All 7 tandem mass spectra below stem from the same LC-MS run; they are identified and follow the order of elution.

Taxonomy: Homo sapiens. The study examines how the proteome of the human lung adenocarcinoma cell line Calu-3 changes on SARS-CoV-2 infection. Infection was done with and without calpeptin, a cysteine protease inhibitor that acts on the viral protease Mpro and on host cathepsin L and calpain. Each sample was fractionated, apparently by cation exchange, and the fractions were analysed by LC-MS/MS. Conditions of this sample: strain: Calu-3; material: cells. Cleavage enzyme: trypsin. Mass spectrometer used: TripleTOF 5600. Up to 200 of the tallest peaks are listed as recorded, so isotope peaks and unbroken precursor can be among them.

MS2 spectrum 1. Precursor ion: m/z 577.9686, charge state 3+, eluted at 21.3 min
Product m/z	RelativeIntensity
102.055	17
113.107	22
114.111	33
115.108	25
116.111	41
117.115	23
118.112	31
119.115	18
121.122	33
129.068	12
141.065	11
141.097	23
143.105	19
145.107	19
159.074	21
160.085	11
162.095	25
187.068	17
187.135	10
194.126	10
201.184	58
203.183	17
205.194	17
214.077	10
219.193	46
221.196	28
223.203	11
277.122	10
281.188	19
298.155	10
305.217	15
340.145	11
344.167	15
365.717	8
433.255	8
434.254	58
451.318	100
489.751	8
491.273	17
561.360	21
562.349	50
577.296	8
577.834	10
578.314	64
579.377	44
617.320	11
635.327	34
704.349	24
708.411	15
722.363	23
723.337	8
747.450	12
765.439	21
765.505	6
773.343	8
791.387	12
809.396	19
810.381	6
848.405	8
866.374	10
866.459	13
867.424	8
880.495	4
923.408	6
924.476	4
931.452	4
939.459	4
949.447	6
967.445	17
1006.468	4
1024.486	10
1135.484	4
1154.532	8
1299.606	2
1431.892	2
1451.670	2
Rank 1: [+304.2054]-EGSGSSGTGEQK[+304.2054]
Probability correct: 99%
Matched peaks: 451.318 (y1), 434.254 (b1), 562.349 (y2-NH3), 116.111 (tag reporter), 635.327 (b4), 121.122 (tag reporter), 114.111 (tag reporter), 118.112 (tag reporter), 115.108 (tag reporter), 704.349 (b5-H2O), 117.115 (tag reporter), 722.363 (b5), 113.107 (tag reporter), 765.439 (y4), 159.074 (internal-GT), 809.396 (b6), 119.115 (tag reporter), 967.445 (b8), 102.055 (E immonium), 491.273 (b2), 708.411 (y3), 791.387 (b6-H2O), 141.065 (internal-GT-H2O), 617.320 (b4-H2O), 1024.486 (b9), 848.405 (b7-H2O), 949.447 (b8-H2O), 939.459 (a8), 1006.468 (b9-H2O)

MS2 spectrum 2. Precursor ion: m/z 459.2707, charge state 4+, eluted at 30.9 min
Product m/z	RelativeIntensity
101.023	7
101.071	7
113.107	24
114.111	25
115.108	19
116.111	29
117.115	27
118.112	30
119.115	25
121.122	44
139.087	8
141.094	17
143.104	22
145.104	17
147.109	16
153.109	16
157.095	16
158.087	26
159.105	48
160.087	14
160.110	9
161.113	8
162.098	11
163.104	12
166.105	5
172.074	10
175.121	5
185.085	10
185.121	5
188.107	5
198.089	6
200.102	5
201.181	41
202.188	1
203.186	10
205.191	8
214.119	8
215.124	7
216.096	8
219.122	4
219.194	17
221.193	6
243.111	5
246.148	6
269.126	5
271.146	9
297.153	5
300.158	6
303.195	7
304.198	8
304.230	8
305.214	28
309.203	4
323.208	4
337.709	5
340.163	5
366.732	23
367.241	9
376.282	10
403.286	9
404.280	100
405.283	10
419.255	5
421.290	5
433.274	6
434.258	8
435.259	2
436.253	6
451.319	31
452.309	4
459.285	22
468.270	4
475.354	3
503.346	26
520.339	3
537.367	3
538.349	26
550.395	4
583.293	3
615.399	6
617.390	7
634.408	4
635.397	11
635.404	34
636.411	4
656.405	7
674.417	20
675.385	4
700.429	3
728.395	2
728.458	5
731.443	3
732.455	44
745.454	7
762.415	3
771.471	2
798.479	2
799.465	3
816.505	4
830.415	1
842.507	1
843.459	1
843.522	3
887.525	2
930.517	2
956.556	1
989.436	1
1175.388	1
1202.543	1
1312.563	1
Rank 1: [+304.2054]-VVNGAAASQPPSK[+304.2054]
Probability correct: 99%
Matched peaks: 404.280 (b1), 121.122 (tag reporter), 732.455 (y4), 635.404 (y3), 451.319 (y1), 118.112 (tag reporter), 116.111 (tag reporter), 305.214 (intact tag), 117.115 (tag reporter), 503.346 (b2), 538.349 (y2), 119.115 (tag reporter), 114.111 (tag reporter), 113.107 (tag reporter), 366.732 (y4 2+), 674.417 (b4), 115.108 (tag reporter), 376.282 (a1), 405.283 (b1 isotope), 214.119 (internal-AAA), 745.454 (b5), 101.071 (Q immonium), 617.390 (b3), 656.405 (b4-H2O), 200.102 (internal-GAA), 243.111 (internal-NGA), 636.411 (y3 isotope), 309.203 (y3-H2O 2+), 475.354 (a2), 520.339 (y2-H2O), 799.465 (b6-NH3), 798.479 (b6-H2O), 930.517 (y6-NH3), 887.525 (b7), 842.507 (y5-H2O), 956.556 (b8-H2O)

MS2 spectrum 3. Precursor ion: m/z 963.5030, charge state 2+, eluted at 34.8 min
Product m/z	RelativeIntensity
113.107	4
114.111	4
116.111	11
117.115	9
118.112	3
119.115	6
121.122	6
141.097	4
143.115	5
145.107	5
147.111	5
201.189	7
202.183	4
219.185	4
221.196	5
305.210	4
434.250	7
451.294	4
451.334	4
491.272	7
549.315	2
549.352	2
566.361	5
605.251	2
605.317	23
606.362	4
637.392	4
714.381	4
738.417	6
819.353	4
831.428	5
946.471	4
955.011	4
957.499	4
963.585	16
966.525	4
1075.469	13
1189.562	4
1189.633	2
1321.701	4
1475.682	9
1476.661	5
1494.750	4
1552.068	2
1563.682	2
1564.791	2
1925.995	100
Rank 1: [+304.2054]-EGNPEEDLTADK[+304.2054]
Probability correct: 99%
Matched peaks: 605.317 (b3), 1075.469 (b7), 116.111 (tag reporter), 117.115 (tag reporter), 1475.682 (b11), 491.272 (b2), 434.250 (b1), 738.417 (y4), 121.122 (tag reporter), 119.115 (tag reporter), 831.428 (b5), 113.107 (tag reporter), 305.210 (intact tag), 637.392 (y3), 966.525 (y6), 1321.701 (y9), 114.111 (tag reporter), 118.112 (tag reporter), 549.315 (y2-NH3)

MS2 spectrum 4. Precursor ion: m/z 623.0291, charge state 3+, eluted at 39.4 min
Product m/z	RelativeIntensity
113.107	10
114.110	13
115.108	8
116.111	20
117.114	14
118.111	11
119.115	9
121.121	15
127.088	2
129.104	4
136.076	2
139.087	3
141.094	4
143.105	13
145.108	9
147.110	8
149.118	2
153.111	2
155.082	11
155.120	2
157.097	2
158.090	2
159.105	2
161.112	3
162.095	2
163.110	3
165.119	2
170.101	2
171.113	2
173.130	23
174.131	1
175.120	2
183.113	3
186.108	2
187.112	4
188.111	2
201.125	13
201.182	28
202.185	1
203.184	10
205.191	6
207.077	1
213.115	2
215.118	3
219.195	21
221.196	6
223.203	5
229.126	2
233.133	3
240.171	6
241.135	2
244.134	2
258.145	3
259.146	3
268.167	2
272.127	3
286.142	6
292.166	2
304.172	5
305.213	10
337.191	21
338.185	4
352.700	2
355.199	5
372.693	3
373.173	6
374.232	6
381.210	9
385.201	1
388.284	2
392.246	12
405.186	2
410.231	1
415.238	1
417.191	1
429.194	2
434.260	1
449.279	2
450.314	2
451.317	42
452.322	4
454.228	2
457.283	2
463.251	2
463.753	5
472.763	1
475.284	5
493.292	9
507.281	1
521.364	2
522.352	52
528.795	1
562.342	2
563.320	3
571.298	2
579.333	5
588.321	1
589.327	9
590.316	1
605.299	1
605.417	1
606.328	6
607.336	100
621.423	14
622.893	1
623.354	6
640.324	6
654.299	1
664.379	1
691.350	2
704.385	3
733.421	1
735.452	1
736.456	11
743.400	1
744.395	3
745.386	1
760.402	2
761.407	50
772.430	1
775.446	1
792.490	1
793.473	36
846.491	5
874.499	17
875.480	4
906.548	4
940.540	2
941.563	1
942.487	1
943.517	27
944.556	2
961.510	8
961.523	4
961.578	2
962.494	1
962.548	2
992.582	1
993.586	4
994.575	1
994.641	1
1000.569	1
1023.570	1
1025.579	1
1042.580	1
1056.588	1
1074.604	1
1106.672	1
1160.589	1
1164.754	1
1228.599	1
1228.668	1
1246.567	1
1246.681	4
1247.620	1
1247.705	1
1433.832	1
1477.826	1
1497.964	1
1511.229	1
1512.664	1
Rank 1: [+304.2054]-STNPGISIGDVAK[+304.2054]
Probability correct: 99%
Matched peaks: 607.336 (b3), 522.352 (y2), 761.407 (b5), 451.317 (y1), 793.473 (y5), 943.517 (b7-H2O), 173.130 (internal-IS-CO), 116.111 (tag reporter), 874.499 (b6), 121.121 (tag reporter), 117.114 (tag reporter), 621.423 (y3), 201.125 (internal-IS), 114.110 (tag reporter), 392.246 (b1), 118.111 (tag reporter), 736.456 (y4), 155.082 (internal-PG), 113.107 (tag reporter), 305.213 (intact tag), 589.327 (b3-H2O), 493.292 (b2), 119.115 (tag reporter), 115.108 (tag reporter), 373.173 (internal-SIGD), 286.142 (internal-IGD), 355.199 (internal-PGIS), 579.333 (a3), 475.284 (b2-H2O), 993.586 (y7), 452.322 (y1 isotope), 961.523 (b7), 906.548 (y6), 258.145 (internal-GIS), 704.385 (b4), 183.113 (internal-IS-H2O), 268.167 (internal-PGI), 171.113 (internal-GI), 743.400 (b5-H2O), 590.316 (b3-NH3), 1074.604 (b8), 1056.588 (b8-H2O), 174.131 (internal-IS-CO isotope), 1106.672 (y8)

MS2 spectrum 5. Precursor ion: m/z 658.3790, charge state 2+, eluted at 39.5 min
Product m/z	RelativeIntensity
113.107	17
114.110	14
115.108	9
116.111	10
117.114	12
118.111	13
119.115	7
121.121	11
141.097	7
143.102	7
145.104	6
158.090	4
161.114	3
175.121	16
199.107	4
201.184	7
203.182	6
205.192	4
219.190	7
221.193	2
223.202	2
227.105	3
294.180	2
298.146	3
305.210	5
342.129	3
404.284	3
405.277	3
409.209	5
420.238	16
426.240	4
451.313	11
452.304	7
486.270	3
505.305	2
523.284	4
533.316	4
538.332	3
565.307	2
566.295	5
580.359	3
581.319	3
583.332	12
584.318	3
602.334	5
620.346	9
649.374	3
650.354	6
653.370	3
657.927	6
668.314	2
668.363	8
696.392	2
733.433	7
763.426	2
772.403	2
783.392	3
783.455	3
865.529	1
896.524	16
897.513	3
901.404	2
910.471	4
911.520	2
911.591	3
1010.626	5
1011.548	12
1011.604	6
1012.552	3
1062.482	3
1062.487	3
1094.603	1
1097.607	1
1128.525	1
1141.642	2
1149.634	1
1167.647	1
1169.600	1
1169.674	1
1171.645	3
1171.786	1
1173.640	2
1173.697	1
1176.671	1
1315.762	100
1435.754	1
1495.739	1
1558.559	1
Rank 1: [+304.2054]-DLSLPPVDR
Probability correct: 99%
Matched peaks: 113.107 (tag reporter), 420.238 (b1), 175.121 (y1), 896.524 (y8), 114.110 (tag reporter), 118.111 (tag reporter), 117.114 (tag reporter), 121.121 (tag reporter), 116.111 (tag reporter), 115.108 (tag reporter), 620.346 (b3), 733.433 (b4), 119.115 (tag reporter), 409.209 (internal-PPVD), 566.295 (y5-NH3), 305.210 (intact tag), 602.334 (b3-H2O), 533.316 (b2), 158.090 (y1-NH3), 649.374 (p-H2O 2+), 486.270 (y4), 294.180 (internal-PPV), 565.307 (y5-H2O), 696.392 (y6), 1141.642 (b8)

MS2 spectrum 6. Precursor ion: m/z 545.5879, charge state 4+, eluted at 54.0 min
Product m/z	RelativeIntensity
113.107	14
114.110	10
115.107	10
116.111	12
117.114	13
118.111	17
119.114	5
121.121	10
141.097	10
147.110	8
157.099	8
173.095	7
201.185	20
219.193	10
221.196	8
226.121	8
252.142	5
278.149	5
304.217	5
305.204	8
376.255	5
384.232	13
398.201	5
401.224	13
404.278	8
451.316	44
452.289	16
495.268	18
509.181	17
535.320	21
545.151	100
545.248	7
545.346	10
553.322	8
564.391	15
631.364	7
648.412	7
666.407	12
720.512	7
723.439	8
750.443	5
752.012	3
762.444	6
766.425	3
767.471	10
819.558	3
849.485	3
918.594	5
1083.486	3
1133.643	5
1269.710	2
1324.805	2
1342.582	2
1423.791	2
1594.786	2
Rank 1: [+304.2054]-FTITPPTAQVVGVLK[+304.2054]
Probability correct: 99%
Matched peaks: 451.316 (y1), 535.320 (b2-H2O), 118.111 (tag reporter), 452.289 (b1), 564.391 (y2), 113.107 (tag reporter), 117.114 (tag reporter), 666.407 (b3), 116.111 (tag reporter), 767.471 (b4), 121.121 (tag reporter), 115.107 (tag reporter), 114.110 (tag reporter), 553.322 (b2), 648.412 (b3-H2O), 398.201 (internal-PTAQ), 1133.643 (b8), 119.114 (tag reporter), 819.558 (y5)

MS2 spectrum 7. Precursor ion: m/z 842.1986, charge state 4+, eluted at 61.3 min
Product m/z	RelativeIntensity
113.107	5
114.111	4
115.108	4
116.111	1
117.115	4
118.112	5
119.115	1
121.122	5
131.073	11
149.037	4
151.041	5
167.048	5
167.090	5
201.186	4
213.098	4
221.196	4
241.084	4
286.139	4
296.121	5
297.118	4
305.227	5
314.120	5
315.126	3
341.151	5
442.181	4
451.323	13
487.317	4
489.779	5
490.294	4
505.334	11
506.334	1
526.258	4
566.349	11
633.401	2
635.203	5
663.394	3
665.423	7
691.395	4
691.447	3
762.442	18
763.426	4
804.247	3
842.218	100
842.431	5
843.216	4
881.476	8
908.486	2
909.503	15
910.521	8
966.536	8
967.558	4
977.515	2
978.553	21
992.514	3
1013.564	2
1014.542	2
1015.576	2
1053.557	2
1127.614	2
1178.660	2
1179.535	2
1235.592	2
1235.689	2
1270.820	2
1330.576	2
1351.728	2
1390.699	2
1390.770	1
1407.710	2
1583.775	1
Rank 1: [+304.2054]-SIWAFGPDATGPNILVDDTLPSEVDK[+304.2054]
Probability correct: 90%
Matched peaks: 978.553 (y6), 762.442 (b4), 909.503 (b5), 451.323 (y1), 505.334 (b2), 566.349 (y2), 966.536 (b6), 881.476 (y5), 665.423 (y3), 121.122 (tag reporter), 113.107 (tag reporter), 118.112 (tag reporter), 489.779 (y6 2+), 114.111 (tag reporter), 691.395 (b3), 487.317 (b2-H2O), 117.115 (tag reporter), 115.108 (tag reporter), 1407.710 (b11), 119.115 (tag reporter), 506.334 (b2 isotope), 116.111 (tag reporter)